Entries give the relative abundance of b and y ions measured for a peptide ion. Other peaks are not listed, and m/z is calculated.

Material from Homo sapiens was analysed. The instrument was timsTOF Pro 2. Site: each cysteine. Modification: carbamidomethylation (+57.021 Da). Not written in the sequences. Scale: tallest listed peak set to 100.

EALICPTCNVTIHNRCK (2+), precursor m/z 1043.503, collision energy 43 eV
714.35;100 = y5
577.29;60 = y4
1509.72;55 = b13
827.43;54 = y6
587.29;45 = b5
1659.75;27 = y13

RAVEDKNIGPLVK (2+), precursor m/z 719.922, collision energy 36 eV
456.32;100 = y4
571.28;71 = b5
868.56;71 = y8
813.42;62 = b7
983.53;56 = b9
926.51;53 = b8
740.47;50 = y7
456.26;44 = b4

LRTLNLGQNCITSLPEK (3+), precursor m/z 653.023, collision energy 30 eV
787.46;100 = y7
1061.53;84 = y9
505.79;84 = b9++
1010.57;84 = b9
484.32;77 = b4
373.21;73 = y3
474.25;73 = y8++
692.87;62 = b12++
896.53;58 = b8
711.45;48 = b6
573.32;41 = y5
674.37;39 = y6
598.37;30 = b5
768.47;27 = b7
947.49;16 = y8

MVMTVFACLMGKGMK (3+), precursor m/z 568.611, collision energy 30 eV
621.31;100 = y11++
571.78;74 = y10++
462.73;70 = y8++
498.25;64 = y9++
671.84;55 = y12++
786.89;50 = y14++
737.36;49 = y13++
1142.55;47 = y10
780.38;47 = b7
1342.67;46 = y12
764.42;43 = y7
779.36;42 = b14++
335.17;41 = y3
995.48;40 = y9
520.29;39 = y5
924.45;36 = y8
463.27;35 = y4
651.33;34 = y6
1241.62;25 = y11
709.34;15 = b6

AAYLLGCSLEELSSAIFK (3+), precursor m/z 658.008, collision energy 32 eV
652.37;100 = y6
383.23;37 = y7++
568.81;30 = y10++
894.49;30 = y8
777.40;28 = y14++
306.14;28 = b3
419.23;27 = b4
720.86;25 = y13++
478.30;24 = y4
765.45;23 = y7
565.33;22 = y5
1223.65;18 = y11
532.31;18 = b5
1023.54;16 = y9
589.33;14 = b6
294.18;13 = y2
836.40;13 = b8
1078.52;12 = b10
1207.57;11 = b11
949.48;10 = b9
407.27;7 = y3
1136.62;3 = y10

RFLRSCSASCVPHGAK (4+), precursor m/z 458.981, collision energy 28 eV
489.75;100 = b8++
410.72;69 = b6++
613.28;62 = b10++
454.23;56 = b7++
662.82;56 = b11++
428.21;54 = y8++
507.25;45 = y10++
509.28;42 = y5
412.23;39 = y4
533.27;38 = b9++
417.26;37 = b3
926.45;29 = y9
978.49;4 = b8

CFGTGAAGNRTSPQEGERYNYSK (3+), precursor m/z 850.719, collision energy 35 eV
1159.01;100 = b21++
1122.03;97 = y21++
685.82;91 = y11++
978.96;87 = y17++
830.42;78 = y6
1093.51;65 = y20++
722.29;51 = b8
365.13;46 = b3